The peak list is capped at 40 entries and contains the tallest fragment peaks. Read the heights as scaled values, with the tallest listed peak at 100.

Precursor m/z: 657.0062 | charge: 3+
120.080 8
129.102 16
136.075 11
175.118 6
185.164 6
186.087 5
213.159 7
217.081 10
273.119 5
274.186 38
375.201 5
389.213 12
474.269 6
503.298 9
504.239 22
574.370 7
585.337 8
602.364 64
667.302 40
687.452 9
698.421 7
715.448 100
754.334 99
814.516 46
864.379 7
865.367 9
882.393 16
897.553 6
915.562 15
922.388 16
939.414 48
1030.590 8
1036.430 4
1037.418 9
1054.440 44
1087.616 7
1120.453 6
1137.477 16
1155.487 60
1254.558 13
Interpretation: KNFLVIVTDGQSYDDVR
Confidence: 99%
Chemical formula: C87H137N23O29 | Calculated monoisotopic mass: 1967.9953 Da | Mass error: +0.8 ppm | Intensity explained: 97% | Backbone bonds with an ion: 13 of 16 | Neutral mass: 1967.997 Da
Matched peaks: 120.080: F immonium; 136.075: Y immonium; 175.118: y1; 185.164: int(LV-CO); 186.087: int(GQ); 213.159: int(LV); 217.081: int(TD); 273.119: int(GQS); 274.186: y2; 375.201: int(NFL); 389.213: y3; 474.269: int(NFLV); 503.298: b4; 504.239: y4; 574.370: a5; 585.337: b5-NH3; 602.364: b5; 667.302: y5; 687.452: a6; 698.421: b6-NH3; 715.448: b6; 754.334: y6; 814.516: b7; 864.379: y7-H2O; 865.367: y7-NH3; 882.393: y7; 897.553: b8-H2O; 915.562: b8; 922.388: y8-NH3; 939.414: y8; 1030.590: b9; 1036.430: y9-H2O; 1037.418: y9-NH3; 1054.440: y9; 1087.616: b10; 1137.477: y10-H2O; 1155.487: y10; 1254.558: y11

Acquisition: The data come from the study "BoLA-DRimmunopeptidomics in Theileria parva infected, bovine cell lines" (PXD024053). Species sampled: Bos taurus. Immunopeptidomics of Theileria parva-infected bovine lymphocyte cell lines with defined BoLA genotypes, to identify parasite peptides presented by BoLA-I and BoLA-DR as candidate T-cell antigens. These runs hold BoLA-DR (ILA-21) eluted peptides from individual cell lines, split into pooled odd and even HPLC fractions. Proteolytic digestion was not part of the sample preparation.